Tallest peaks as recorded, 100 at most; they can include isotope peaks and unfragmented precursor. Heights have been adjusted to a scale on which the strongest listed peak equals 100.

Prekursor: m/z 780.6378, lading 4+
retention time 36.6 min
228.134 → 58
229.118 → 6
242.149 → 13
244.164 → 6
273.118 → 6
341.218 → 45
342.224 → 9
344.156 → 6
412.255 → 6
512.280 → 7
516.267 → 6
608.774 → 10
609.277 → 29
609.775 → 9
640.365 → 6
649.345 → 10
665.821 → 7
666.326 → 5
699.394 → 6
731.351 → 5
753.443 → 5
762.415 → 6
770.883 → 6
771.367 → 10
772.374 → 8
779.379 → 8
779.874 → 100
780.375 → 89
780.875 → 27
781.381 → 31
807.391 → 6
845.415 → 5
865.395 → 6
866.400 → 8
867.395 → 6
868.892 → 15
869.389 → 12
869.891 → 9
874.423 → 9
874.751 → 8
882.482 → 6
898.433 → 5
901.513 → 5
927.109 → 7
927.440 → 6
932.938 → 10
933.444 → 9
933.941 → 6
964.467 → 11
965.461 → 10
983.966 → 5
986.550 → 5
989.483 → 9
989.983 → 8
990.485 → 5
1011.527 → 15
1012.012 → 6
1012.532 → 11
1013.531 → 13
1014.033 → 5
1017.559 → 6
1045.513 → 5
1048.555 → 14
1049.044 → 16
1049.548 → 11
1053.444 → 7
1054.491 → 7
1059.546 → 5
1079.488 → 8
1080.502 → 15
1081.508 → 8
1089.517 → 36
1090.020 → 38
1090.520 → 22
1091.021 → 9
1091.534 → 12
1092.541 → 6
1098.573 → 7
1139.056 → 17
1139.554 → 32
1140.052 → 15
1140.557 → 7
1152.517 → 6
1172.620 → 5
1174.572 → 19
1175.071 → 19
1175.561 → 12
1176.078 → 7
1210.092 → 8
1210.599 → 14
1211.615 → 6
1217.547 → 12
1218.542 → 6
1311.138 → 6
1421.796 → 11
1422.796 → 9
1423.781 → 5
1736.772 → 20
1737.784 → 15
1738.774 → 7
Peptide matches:
1. LNLSASNAAVAELKPDC[+57.0215]C[+57.0215]IDDVIHHEVK isolated at M+1 (fairly confident, 85%)
2. LNLSASN[+0.9840]AAVAELKPDC[+57.0215]C[+57.0215]IDDVIHHEVK (doubtful, 5%)
Mods: carbamidomethylation on C17 and carbamidomethylation on C18
Formula: C132H216N38O45S2
Theoretical neutral mass: 3117.5223 Da
Matched intensity: 43%
Taxon: Homo sapiens
Measured neutral mass: 3118.522 Da (M+1 peak)
Order not shown by the fragments: L1-N2, S4-N7, A11-E12, P15-V22, H25-K28
Identified fragments (top candidate): b2 at 228.134; int AAV at 242.149; int ASN at 273.118; b3 at 341.218; b3 isotope at 342.224; int ASNA at 344.156; y4 at 512.280; y5 at 649.345; y6 at 762.415; y14 2+ at 868.892; y14 2+ isotope at 869.389; y14 2+ 2nd isotope at 869.891; y15 2+ at 932.938; y15 2+ isotope at 933.444; y15 2+ 2nd isotope at 933.941; y26 3+ at 964.467; y16 2+ at 989.483; y16 2+ isotope at 989.983; y16 2+ 2nd isotope at 990.485; y18-H2O 2+ at 1080.502; y18 2+ at 1089.517; y18 2+ isotope at 1090.020; y18 2+ 2nd isotope at 1090.520; y18 2+ 3rd isotope at 1091.021; y19 2+ at 1139.056; y19 2+ isotope at 1139.554; y19 2+ 2nd isotope at 1140.052; y19 2+ 3rd isotope at 1140.557; y20 2+ at 1174.572; y20 2+ isotope at 1175.071; y21 2+ at 1210.092; y21 2+ isotope at 1210.599; y14 at 1736.772; y14 isotope at 1737.784; y14 2nd isotope at 1738.774

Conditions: organism=Homo sapiens. Sample conditions: run type: fraction series; strain: MHCC97H; material: cells; health: hepatocellular carcinoma; method: Q Exactive, data-dependent LC-MS/MS; fraction: fraction 6. Ions fragmented via HCD.